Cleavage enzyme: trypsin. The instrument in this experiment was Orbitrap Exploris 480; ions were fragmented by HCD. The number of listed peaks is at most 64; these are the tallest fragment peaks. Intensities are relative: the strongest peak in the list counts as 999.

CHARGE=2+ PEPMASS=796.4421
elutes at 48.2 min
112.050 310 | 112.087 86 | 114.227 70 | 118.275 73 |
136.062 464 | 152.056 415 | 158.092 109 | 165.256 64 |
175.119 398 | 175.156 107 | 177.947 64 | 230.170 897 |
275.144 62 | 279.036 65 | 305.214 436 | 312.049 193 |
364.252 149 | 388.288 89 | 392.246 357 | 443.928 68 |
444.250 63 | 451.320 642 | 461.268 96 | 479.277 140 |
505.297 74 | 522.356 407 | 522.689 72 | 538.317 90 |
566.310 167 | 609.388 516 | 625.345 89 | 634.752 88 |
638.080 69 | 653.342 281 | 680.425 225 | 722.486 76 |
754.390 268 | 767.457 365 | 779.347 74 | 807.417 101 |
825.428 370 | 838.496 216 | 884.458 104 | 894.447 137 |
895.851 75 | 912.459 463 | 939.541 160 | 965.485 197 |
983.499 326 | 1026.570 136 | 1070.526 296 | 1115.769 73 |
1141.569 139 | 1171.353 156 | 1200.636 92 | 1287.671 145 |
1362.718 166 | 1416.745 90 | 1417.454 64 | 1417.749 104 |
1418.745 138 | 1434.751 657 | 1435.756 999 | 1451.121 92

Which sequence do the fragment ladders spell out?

The precursor's neutral mass is 1590.870 Da, given m/z 796.4421 and charge 2+.

Reading from the C-terminal end, the y series starts at water plus a proton (19.018):
y1 451.320: +432.302 = K(+304.21)
y2 522.356: +71.036 = A
y3 609.388: +87.032 = S
y4 680.425: +71.037 = A
y5 767.457: +87.032 = S
y6 838.496: +71.039 = A
y7 939.541: +101.045 = T
y8 1026.570: +87.029 = S
y10 1200.636: +174.066 = possibly S + S
Remainder from the last y ion to MH+: 391.24 = S with the terminal +304.21

b series, N-terminal residue first, counted from a proton (1.007):
b1 392.246: +391.239 = S with the terminal +304.21
b2 479.277: +87.031 = S
b3 566.310: +87.033 = S
b4 653.342: +87.032 = S
b5 754.390: +101.048 = T
b6 825.428: +71.038 = A
b7 912.459: +87.031 = S
b8 983.499: +71.040 = A
b9 1070.526: +87.027 = S
b10 1141.569: +71.043 = A
End of the b ladder to MH+ - H2O: 432.30 = K(+304.21)

It matches [TMTpro]-SSSSTASASAK[TMTpro], which is 1590.871 Da by calculation.

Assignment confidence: almost certain
Assigned peaks:
- 451.320: y1
- 522.356: y2
- 609.388: y3
- 680.425: y4
- 767.457: y5
- 838.496: y6
- 939.541: y7
- 1026.570: y8
- 1200.636: y10
- 392.246: b1
- 479.277: b2
- 566.310: b3
- 653.342: b4
- 754.390: b5
- 825.428: b6
- 912.459: b7
- 983.499: b8
- 1070.526: b9
- 1141.569: b10
- 461.268: b2-H2O
- 807.417: b6-H2O
- 894.447: b7-H2O
- 965.485: b8-H2O
- 364.252: a1
- 538.317: a3
- 625.345: a4
- 884.458: a7
- 305.214: whole tag